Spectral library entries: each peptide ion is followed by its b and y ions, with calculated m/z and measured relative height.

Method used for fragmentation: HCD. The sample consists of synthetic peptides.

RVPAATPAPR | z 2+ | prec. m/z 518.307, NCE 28
BEGIN PEAKS
  [175.119]=27 "y1"
  [256.177]=39 "b2"
  [272.172]=16 "y2"
  [390.722]=32 "y8++"
  [440.256]=13 "y9++"
  [440.262]=13 "y4"
  [596.352]=32 "b6"
  [764.441]=74 "b8"
  [780.436]=100 "y8"
  [861.494]=19 "b9"
  [879.505]=63 "y9"
END PEAKS

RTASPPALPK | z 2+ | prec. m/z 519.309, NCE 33
BEGIN PEAKS
  [147.113]=12 "y1"
  [244.166]=100 "y2"
  [257.143]=7 "b5++"
  [258.156]=1 "b2"
  [305.669]=7 "b6++"
  [329.193]=1 "b3"
  [341.188]=3 "b7++"
  [357.250]=5 "y3"
  [397.730]=1 "b8++"
  [416.225]=5 "b4"
  [428.287]=1 "y4"
  [446.256]=1 "b9++"
  [513.278]=1 "b5"
  [525.340]=1 "y5"
  [610.331]=1 "b6"
  [622.392]=2 "y6"
  [681.368]=47 "b7"
  [780.461]=1 "y8"
  [794.452]=90 "b8"
  [881.509]=1 "y9"
END PEAKS

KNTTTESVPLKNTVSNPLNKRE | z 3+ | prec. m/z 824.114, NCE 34
BEGIN PEAKS
  [148.060]=2 "y1"
  [243.145]=27 "b2"
  [304.162]=10 "y2"
  [344.193]=11 "b3"
  [378.722]=8 "y6++"
  [432.257]=13 "y3"
  [445.241]=5 "b4"
  [479.259]=3 "y8++"
  [479.746]=2 "b9++"
  [528.793]=4 "y9++"
  [546.288]=16 "b5"
  [546.299]=16 "y4"
  [579.317]=3 "y10++"
  [636.339]=10 "y11++"
  [657.357]=8 "b12++"
  [659.383]=6 "y5"
  [675.331]=7 "b6"
  [700.386]=18 "y12++"
  [707.880]=6 "b13++"
  [756.436]=83 "y6"
  [756.928]=3 "y13++"
  [762.363]=13 "b7"
  [805.455]=63 "y14++"
  [854.989]=5 "y15++"
  [857.952]=2 "b16++"
  [861.431]=42 "b8"
  [870.479]=32 "y7"
  [898.505]=8 "y16++"
  [957.511]=100 "y8"
  [963.021]=7 "b18++"
  [963.026]=7 "y17++"
  [1013.550]=8 "y18++"
  [1056.580]=34 "y9"
  [1064.074]=8 "y19++"
  [1071.568]=12 "b10"
  [1114.598]=11 "y20++"
  [1157.627]=33 "y10"
  [1171.619]=11 "y21++"
  [1271.670]=46 "y11"
  [1399.765]=7 "y12"
  [1512.849]=2 "y13"
  [1609.902]=5 "y14"
END PEAKS

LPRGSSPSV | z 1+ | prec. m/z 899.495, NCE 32
BEGIN PEAKS
  [302.171]=74 "y3"
  [367.245]=100 "b3"
  [389.203]=32 "y4"
  [424.267]=19 "b4"
  [511.299]=28 "b5"
  [598.331]=52 "b6"
  [689.358]=100 "y7"
  [782.416]=57 "b8"
  [786.410]=46 "y8"
END PEAKS